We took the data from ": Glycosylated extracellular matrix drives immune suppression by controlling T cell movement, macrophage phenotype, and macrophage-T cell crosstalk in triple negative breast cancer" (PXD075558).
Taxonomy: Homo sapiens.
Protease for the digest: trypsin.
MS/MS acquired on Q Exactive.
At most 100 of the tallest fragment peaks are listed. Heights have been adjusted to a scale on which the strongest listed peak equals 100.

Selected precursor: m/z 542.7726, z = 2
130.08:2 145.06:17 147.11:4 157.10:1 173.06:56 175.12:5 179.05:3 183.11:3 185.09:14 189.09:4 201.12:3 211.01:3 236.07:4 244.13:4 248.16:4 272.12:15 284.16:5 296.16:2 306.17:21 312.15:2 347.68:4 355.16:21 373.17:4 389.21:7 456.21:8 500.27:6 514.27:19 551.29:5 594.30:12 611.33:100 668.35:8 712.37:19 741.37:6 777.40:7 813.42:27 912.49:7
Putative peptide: (carb)-EVTTPPNQR - 90%
Molecular formula: C44H73N15O17; Monoisotopic mass: 1083.5309 Da; Intensity explained: 80%; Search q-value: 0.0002
Peak assignments:
- y5, 611.33
- b1, 173.06
- y7, 813.42
- b3-H2O, 355.16
- y5²⁺, 306.17
- y6, 712.37
- y4, 514.27
- a1, 145.06
- b2, 272.12
- y5-NH3, 594.30
- b4-H2O, 456.21
- y8, 912.49
- y1, 175.12
- y6-H2O²⁺, 347.68
- b3, 373.17
- a2, 244.13
- int(VT), 201.12
- int(VT-H2O), 183.11
- int(TPP), 296.16